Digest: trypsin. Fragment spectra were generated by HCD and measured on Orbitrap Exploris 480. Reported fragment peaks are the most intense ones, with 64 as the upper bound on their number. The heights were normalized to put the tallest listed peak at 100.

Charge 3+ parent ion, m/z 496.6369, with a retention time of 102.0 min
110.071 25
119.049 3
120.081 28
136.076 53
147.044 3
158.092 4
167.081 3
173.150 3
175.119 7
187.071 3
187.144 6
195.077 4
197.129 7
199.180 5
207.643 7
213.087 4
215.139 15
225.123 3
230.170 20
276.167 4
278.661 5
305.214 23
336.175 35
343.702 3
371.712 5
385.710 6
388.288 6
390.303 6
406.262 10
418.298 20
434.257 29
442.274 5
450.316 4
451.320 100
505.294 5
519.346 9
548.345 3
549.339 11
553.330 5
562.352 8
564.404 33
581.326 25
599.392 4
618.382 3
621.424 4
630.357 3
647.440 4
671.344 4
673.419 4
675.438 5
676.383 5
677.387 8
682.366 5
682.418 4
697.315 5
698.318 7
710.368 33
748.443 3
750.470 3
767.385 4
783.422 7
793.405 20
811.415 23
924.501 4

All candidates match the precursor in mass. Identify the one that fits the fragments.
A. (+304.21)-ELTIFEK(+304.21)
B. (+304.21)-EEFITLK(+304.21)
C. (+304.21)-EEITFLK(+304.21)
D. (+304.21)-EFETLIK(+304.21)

D

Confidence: 99%
Identified fragments:
immonium F	120.081
internal-TL-CO	187.144
internal-TL-H2O	197.129
internal-TL	215.139
whole tag	305.214
a1	406.262
b1	434.257
y1	451.320
a2	553.330
y2	564.404
b2	581.326
a3	682.366
b3	710.368
a4	783.422
b4-H2O	793.405
b4	811.415
b5	924.501